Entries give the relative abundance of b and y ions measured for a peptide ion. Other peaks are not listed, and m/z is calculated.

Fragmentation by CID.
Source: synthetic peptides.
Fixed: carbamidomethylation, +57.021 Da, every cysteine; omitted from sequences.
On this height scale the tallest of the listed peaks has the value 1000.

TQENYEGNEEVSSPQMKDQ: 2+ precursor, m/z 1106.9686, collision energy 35
pk 359.156 23 (b3) | pk 390.198 64 (y3) | pk 473.199 51 (b4) | pk 510.245 2 (y9^2+) | pk 521.239 117 (y4) | pk 636.262 69 (b5) | pk 649.297 20 (y5) | pk 696.309 6 (y12^2+) |
pk 724.820 10 (y13^2+) | pk 746.350 1000 (y6) | pk 765.305 109 (b6) | pk 789.341 9 (y14^2+) | pk 822.326 11 (b7) | pk 833.382 492 (y7) | pk 870.873 12 (y15^2+) | pk 920.414 995 (y8) |
pk 936.369 41 (b8) | pk 976.421 20 (b17^2+) | pk 1019.483 303 (y9) | pk 1056.445 6 (y18^2+) | pk 1065.412 71 (b9) | pk 1148.525 177 (y10) | pk 1194.455 102 (b10) | pk 1277.568 206 (y11) |
pk 1293.523 352 (b11) | pk 1380.555 130 (b12) | pk 1391.611 57 (y12) | pk 1448.632 347 (y13) | pk 1467.587 212 (b13) | pk 1564.640 13 (b14) | pk 1577.675 183 (y14) | pk 1692.698 40 (b15) |
pk 1740.738 69 (y15) | pk 1823.739 52 (b16) | pk 1854.781 43 (y16) | pk 1951.834 4 (b17) | pk 1983.824 26 (y17)

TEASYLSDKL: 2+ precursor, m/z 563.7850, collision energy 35
pk 231.098 408 (b2) | pk 260.197 45 (y2) | pk 288.174 4 (y5^2+) | pk 302.135 116 (b3) | pk 369.705 3 (y6^2+) | pk 375.224 63 (y3) | pk 389.167 57 (b4) | pk 413.221 1 (y7^2+) |
pk 448.740 13 (y8^2+) | pk 462.256 289 (y4) | pk 498.238 134 (b9^2+) | pk 513.261 15 (y9^2+) | pk 552.230 57 (b5) | pk 575.340 185 (y5) | pk 665.314 181 (b6) | pk 738.403 166 (y6) |
pk 752.346 37 (b7) | pk 825.435 276 (y7) | pk 867.373 119 (b8) | pk 896.472 1000 (y8) | pk 995.468 163 (b9) | pk 1025.515 15 (y9)

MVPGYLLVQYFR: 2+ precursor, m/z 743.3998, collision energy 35
pk 231.116 6 (b2) | pk 322.187 17 (y2) | pk 328.169 1 (b3) | pk 385.190 1 (b4) | pk 469.777 1 (y7^2+) | pk 485.251 32 (y3) | pk 548.254 16 (b5) | pk 551.308 1 (y8^2+) |
pk 579.819 1 (y9^2+) | pk 613.309 41 (y4) | pk 628.345 1000 (y10^2+) | pk 661.338 19 (b6) | pk 677.880 5 (y11^2+) | pk 712.378 47 (y5) | pk 774.422 29 (b7) | pk 825.462 30 (y6) |
pk 873.490 33 (b8) | pk 938.546 33 (y7) | pk 1001.549 28 (b9) | pk 1101.609 4 (y8) | pk 1158.631 4 (y9) | pk 1164.612 23 (b10) | pk 1255.683 87 (y10) | pk 1311.681 12 (b11)

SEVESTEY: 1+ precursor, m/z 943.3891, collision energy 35
pk 311.124 10 (y2) | pk 316.150 56 (b3) | pk 412.171 14 (y3) | pk 445.193 157 (b4) | pk 499.203 92 (y4) | pk 532.225 90 (b5) | pk 628.246 109 (y5) | pk 633.273 204 (b6) |
pk 727.314 197 (y6) | pk 762.315 1000 (b7) | pk 856.357 1 (y7)